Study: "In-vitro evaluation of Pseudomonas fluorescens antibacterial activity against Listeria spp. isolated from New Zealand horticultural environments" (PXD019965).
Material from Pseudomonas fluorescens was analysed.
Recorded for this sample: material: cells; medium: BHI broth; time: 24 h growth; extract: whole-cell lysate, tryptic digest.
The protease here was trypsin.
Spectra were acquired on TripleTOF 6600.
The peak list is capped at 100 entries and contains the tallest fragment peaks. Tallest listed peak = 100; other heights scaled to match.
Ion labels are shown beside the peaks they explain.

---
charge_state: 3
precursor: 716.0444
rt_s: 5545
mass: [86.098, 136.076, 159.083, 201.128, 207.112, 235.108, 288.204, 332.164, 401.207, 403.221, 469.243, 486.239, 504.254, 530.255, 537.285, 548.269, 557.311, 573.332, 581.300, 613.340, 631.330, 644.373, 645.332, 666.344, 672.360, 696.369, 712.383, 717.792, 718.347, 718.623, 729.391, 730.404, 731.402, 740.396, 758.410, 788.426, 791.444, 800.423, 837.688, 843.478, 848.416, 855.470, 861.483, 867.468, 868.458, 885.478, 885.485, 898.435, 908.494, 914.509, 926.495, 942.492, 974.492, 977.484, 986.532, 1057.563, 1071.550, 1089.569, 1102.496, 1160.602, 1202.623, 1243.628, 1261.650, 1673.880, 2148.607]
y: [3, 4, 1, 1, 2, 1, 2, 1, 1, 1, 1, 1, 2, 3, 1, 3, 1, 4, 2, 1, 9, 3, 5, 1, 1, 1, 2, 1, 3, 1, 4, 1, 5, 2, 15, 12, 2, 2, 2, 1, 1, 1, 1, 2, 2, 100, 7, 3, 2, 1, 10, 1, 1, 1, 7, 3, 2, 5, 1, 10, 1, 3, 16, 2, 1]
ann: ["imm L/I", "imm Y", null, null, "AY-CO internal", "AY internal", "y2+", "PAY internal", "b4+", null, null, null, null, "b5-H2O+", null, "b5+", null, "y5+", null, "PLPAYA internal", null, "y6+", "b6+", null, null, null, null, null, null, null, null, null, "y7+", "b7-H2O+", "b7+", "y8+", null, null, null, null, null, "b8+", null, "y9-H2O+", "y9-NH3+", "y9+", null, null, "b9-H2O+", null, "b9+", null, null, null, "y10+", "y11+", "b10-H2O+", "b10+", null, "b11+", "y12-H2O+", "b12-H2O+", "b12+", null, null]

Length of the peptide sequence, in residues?
21 residues long.

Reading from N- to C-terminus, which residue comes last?
Arginine (R).

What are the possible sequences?
IGTEFPLPAYATPGSAGLDLR - 99%

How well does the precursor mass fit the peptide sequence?
The m/z should be 716.0441 in theory, so the error is +0.3 ppm.

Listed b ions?
b4, b5, b6, b7, b8, b9, b10, b11 and b12.

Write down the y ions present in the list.
y2, y5, y6, y7, y8, y9, y10 and y11.